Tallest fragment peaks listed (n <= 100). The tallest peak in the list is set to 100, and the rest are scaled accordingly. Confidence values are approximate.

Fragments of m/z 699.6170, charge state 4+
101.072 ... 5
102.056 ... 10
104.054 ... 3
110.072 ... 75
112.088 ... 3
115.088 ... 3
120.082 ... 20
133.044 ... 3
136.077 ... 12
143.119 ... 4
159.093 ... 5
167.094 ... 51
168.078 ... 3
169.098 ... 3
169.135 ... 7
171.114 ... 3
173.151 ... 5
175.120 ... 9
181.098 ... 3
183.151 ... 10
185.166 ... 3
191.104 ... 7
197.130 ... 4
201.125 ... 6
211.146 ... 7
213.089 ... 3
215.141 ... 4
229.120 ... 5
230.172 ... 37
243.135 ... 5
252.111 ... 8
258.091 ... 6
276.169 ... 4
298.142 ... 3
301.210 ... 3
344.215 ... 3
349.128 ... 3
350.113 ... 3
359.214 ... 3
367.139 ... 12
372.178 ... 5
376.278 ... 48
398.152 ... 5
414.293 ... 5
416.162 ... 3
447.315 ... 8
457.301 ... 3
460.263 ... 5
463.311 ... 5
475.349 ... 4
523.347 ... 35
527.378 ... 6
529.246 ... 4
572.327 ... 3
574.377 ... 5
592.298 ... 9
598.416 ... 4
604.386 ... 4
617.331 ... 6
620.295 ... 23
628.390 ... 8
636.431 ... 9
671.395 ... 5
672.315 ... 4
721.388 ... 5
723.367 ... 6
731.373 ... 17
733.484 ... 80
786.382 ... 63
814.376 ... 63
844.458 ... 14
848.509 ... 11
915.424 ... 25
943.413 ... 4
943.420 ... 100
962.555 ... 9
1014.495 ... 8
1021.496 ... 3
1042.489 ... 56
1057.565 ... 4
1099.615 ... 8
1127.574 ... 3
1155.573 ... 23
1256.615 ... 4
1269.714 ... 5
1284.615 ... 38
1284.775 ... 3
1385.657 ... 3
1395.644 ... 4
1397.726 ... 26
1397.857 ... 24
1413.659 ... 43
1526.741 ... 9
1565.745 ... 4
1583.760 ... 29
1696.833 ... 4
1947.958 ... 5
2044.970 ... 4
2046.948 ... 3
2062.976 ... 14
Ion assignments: 102.06 immonium E, 110.07 immonium H, 120.08 immonium F, 133.04 immonium C(cam), 143.12 int LG-28, 171.11 int LG, 183.15 int PL-28, 201.13 int EV-28, 211.15 int PL, 213.09 int DP, 215.14 int LE-28, 229.12 int EV, 230.17 tag ion, 243.14 int LE, 252.11 int HN, 359.21 b1, 367.14 int HND, 372.18 int LEE, 376.28 y1, 460.26 b2, 523.35 y2, 592.30 a3, 620.30 b3, 636.43 y3, 733.48 y4, 786.38 a4, 814.38 b4, 848.51 y5, 915.42 a5, 943.41 b5, 962.56 y6, 1014.50 a6, 1042.49 b6, 1099.62 y7, 1127.57 a7, 1155.57 b7, 1256.62 a8, 1269.71 y9, 1284.62 b8, 1385.66 a9, 1395.64 b9-18, 1413.66 b9, 1526.74 b10, 1565.75 b11-18, 1583.76 b11, 1947.96 b14, 2044.97 b15-18, 2062.98 b15
Proposed peptide: [TMT6plex]-ETC[Carbamidomethyl]H[Carbamidomethyl]EVLEELGLHNDPLFK[TMT6plex], 90%
Cleavages seen: 18 of 18
Taxon: Cupriavidus necator
Measured neutral mass: 2794.439 Da
Residues whose order the peaks leave open: none

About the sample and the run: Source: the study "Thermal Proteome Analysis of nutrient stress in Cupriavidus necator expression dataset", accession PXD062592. The sample was prepared from Cupriavidus necator H16. The study examines how Cupriavidus necator H16 responds to nitrogen limitation, which induces PHA bioplastic production. Cells were grown 48 h in minimal gluconate medium with full or limited ammonium. They were compared by expression proteomics and by TMT-labelled thermal proteome profiling of intact cells across a heat gradient. Experimental condition: strain: H16; material: cells. Digestion: trypsin. Spectra were acquired on Q Exactive. These are deconvoluted peaks, so an ion of higher charge, the precursor included, can appear at its 1+ m/z.